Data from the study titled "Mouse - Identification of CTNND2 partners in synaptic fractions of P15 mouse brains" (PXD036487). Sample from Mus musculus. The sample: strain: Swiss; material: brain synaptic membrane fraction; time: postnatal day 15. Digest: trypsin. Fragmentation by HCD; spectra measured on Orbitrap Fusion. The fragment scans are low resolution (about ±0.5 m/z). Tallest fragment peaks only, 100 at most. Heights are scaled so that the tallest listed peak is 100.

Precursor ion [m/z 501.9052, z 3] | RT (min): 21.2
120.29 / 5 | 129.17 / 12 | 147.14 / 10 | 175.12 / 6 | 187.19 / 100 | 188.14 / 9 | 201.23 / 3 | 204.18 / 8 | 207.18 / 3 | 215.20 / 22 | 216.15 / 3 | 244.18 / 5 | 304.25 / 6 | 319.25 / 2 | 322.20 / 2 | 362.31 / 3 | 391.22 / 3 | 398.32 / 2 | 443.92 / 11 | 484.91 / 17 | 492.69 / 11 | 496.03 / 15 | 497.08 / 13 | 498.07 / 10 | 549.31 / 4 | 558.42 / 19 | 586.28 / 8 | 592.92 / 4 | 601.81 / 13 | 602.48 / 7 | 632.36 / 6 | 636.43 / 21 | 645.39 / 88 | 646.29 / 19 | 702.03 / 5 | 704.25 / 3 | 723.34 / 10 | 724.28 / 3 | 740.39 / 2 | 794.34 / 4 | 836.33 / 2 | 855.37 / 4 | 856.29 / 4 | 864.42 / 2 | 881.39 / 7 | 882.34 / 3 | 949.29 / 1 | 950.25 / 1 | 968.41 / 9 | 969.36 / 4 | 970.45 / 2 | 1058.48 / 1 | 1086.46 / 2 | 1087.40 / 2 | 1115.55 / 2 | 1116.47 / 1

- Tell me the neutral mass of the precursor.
  1502.694 Da, where the mass equals 3 times (m/z − 1.00728).

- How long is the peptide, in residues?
  Length: 15 residues.

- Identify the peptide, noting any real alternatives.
  TLSSFSSAHMGGHGK (prob. 99%)

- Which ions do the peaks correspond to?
  147.14: y1; 204.18: y2; 398.32: y4; 586.28: y6; 723.34: y7; 362.31: y7 2+; 794.34: y8; 881.39: y9; 968.41: y10; 484.91: y10 2+; 1115.55: y11; 558.42: y11 2+; 601.81: y12 2+; 645.39: y13 2+; 702.03: y14 2+; 215.20: b2; 391.22: b8 2+; 129.17: y1-H2O; 864.42: y9-NH3; 549.31: y11-H2O 2+; 592.92: y12-H2O 2+; 636.43: y13-H2O 2+; 187.19: a2; 496.03: p-H2O 3+; 724.28: y7 isotope; 882.34: y9 isotope; 969.36: y10 isotope; 1116.47: y11 isotope

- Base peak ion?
  Peak m/z 187.19 -> a2: the first 2 residues (TL), charge 1+, minus CO.

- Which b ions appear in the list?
  b2 and b8.

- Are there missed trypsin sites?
  It has none.